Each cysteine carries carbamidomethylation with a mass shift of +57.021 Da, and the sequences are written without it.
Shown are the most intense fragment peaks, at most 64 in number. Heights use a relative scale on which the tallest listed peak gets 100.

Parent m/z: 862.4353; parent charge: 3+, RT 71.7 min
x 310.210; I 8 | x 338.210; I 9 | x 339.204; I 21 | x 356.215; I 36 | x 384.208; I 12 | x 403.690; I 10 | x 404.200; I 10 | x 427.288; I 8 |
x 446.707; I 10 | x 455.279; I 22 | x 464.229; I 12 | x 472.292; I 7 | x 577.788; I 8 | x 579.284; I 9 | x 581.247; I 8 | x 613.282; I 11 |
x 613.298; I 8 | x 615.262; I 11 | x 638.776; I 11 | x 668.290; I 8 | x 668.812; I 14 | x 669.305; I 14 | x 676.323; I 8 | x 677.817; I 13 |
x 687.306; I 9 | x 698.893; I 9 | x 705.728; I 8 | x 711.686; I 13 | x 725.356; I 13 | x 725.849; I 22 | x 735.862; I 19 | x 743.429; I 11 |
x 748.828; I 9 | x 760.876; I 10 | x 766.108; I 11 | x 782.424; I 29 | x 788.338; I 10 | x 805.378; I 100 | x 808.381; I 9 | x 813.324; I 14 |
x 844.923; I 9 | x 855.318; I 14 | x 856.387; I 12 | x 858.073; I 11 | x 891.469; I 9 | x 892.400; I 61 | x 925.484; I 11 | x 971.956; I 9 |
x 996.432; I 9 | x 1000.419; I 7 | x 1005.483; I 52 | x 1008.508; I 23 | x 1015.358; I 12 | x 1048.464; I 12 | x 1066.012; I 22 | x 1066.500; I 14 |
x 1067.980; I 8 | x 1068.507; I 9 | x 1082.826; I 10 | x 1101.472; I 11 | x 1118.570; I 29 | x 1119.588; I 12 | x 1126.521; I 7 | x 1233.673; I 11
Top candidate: ELIVPTEDPSGESLIISPEEFQR
ID confidence: good, 90%
Other contenders: -
Mods: none
Theoretical neutral mass: 2584.2908 Da
Error: -2.6 ppm
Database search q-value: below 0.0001
Observed mass: 2584.284 Da
Assignments:
mz,ion
805.38,y6
892.40,y7
1005.48,y8
356.22,b3
1118.57,y9
782.42,b7
1066.01,y19(2+)
455.28,b4
446.71,y7(2+)
844.92,y15(2+)
338.21,b3-H2O
579.28,y4
310.21,int IVP
427.29,a4

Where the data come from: Recorded for this sample: organism: Macaca fascicularis; material: sperm. Protein cleavage by trypsin. Instrument of acquisition: timsTOF Pro.